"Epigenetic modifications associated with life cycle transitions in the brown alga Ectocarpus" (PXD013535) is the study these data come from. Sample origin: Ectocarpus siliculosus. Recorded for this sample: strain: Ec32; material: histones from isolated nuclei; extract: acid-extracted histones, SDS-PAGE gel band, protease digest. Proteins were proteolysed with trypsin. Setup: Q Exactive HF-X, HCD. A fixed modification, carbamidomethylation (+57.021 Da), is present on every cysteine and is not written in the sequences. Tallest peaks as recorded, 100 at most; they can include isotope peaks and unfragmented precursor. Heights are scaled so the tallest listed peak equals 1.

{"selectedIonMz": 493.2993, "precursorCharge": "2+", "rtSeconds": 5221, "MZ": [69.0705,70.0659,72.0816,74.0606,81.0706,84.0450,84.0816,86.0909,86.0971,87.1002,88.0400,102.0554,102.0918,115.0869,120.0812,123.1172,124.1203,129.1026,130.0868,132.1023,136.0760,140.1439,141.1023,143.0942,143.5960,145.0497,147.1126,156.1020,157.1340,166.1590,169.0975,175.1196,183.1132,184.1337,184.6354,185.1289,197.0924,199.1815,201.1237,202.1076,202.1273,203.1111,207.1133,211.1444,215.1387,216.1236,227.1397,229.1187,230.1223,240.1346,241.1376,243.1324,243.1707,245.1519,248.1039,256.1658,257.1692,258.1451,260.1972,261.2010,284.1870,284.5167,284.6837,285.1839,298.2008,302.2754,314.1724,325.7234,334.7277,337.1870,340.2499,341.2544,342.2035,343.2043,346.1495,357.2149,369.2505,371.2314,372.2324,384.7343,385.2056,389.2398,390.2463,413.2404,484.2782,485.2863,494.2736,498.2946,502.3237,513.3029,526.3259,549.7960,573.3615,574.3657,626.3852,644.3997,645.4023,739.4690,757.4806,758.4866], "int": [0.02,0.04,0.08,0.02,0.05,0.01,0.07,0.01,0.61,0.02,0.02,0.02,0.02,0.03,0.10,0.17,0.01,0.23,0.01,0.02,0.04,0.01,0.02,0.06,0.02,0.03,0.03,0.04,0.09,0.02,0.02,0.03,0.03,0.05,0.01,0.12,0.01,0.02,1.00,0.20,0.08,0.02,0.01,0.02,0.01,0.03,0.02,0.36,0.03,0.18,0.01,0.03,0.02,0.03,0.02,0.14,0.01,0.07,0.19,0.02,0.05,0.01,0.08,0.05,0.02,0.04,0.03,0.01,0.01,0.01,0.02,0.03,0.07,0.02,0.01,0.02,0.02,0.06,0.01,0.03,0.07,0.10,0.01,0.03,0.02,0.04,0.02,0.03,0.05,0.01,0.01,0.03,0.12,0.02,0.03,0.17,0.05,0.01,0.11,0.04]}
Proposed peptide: DIIAAIEKL
Confidence: 99%
Calculated mass: 984.5855 Da; Precursor mass error: -1.5 ppm; Matched intensity: 67%; Bond coverage: 7 of 8; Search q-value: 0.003; Source protein: Glutamine synthetase (Esi_0188_0004, D7FPA6); Residues: 275-283; Protein's organism: Ectocarpus siliculosus; Precursor neutral mass: 984.584 Da; Cleavage: one end was not made by the enzyme; Residues the ladder does not order: D1-I2
Identified fragments: imm E-H2O at 84.0450; imm K-NH3 at 84.0816; imm L/I at 86.0971; imm L/I+i at 87.1002; a(1) at 88.0400; imm E at 102.0554; y(1) at 132.1023; IA-CO internal at 157.1340; IA internal at 185.1289; a(2) at 201.1237; a(2)+i at 202.1273; IE-CO internal at 215.1387; b(2) at 229.1187; b(2)+i at 230.1223; EK-H2O internal at 240.1346; EK-H2O internal+i at 241.1376; IE internal at 243.1324; y(2)-NH3 at 243.1707; IAA internal at 256.1658; IAA internal+i at 257.1692; EK internal at 258.1451; y(2) at 260.1972; y(2)+i at 261.2010; AIE internal at 314.1724; b(3) at 342.2035; b(3)+i at 343.2043; IIAA internal at 369.2505; y(3)-H2O at 371.2314; y(3)-H2O+i at 372.2324; AAIE internal at 385.2056; y(3) at 389.2398; y(3)+i at 390.2463; b(4) at 413.2404; b(5) at 484.2782; y(4) at 502.3237; y(5) at 573.3615; y(5)+i at 574.3657; y(6)-H2O at 626.3852; y(6) at 644.3997; y(6)+i at 645.4023; y(7)-H2O at 739.4690; y(7) at 757.4806; y(7)+i at 758.4866